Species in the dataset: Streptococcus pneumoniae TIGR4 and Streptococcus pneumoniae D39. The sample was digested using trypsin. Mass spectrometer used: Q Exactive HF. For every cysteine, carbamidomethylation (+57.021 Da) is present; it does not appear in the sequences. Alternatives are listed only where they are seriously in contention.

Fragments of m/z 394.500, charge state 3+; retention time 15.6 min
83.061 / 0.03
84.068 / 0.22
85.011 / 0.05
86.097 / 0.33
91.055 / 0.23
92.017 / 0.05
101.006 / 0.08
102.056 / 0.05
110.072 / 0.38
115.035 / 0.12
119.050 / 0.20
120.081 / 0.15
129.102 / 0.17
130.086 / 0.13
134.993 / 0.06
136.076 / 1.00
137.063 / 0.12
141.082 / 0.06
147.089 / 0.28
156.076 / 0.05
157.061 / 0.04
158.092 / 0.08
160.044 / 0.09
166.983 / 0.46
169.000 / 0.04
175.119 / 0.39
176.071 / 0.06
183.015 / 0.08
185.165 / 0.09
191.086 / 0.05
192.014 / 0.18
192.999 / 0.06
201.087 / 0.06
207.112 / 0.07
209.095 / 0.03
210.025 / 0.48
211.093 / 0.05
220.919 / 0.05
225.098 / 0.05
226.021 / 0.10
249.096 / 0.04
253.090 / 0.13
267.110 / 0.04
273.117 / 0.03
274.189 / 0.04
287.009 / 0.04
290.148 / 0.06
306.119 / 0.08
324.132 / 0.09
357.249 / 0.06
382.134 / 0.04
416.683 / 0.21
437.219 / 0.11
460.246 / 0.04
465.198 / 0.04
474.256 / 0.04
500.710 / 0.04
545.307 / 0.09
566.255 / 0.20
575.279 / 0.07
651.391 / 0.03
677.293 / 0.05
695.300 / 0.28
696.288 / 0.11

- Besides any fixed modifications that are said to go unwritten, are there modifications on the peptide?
  No.

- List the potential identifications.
  YADHEEFDR (almost certain)

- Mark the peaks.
  y1 175.12 | y2 290.15 | y3 437.22 | y4 566.26 | y5 695.30 | y6(2+) 416.68 | y1-NH3 158.09 | y2-NH3 273.12 | y2-NH3(2+) 137.06 | y5-H2O 677.29 | y7-H2O(2+) 465.20 | y8-H2O(2+) 500.71 | a2 207.11 | int(ADH) 324.13 | int(DHE) 382.13 | imm. E 102.06 | imm. H 110.07 | imm. F 120.08 | imm. Y 136.08

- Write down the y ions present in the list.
  y1, y2, y3, y4, y5 and y6.

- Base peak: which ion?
  The peak at m/z 136.076 is imm. Y: the immonium ion of tyrosine.

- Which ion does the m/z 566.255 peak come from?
  You are looking at y4 at m/z 566.255, which corresponds to the last 4 residues (EFDR), charge 1+.